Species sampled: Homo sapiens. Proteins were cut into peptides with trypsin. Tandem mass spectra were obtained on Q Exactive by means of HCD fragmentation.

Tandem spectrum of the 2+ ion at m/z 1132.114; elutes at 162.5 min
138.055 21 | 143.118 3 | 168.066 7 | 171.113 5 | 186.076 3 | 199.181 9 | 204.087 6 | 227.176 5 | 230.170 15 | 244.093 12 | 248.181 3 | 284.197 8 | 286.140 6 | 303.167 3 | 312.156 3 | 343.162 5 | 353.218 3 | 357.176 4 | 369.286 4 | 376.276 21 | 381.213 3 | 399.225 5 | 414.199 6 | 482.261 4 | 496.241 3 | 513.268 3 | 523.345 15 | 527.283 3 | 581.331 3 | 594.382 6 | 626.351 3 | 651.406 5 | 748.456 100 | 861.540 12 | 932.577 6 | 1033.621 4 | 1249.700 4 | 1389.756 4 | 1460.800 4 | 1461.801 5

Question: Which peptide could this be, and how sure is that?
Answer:
1. IIGLDQVAGM[+15.9949]SETALPGAFK[+229.1629] - probable, 95%

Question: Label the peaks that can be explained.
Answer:
376.276: y1
523.345: y2
594.382: y3
651.406: y4
748.456: y5
861.540: y6
932.577: y7
1033.621: y8
1249.700: y10
227.176: b2
284.197: b3
1389.756: y12-CH4SO
1460.800: y13-CH4SO
199.181: a2
143.118: int(IG-CO)
171.113: int(IG)
244.093: int(DQ)
286.140: int(GLD)
343.162: int(DQV)
357.176: int(LDQ)
399.225: int(IGLD)
414.199: int(GLDQ)
230.170: intact tag
1461.801: y13-CH4SO iso1

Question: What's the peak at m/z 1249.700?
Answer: Assignment for m/z 1249.700: y10, i.e. the last 10 residues (SETALPGAFK), charge 1+.

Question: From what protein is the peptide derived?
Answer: Myosin-9 (MYH9, P35579), residues 618 to 637.

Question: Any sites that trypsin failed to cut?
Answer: None.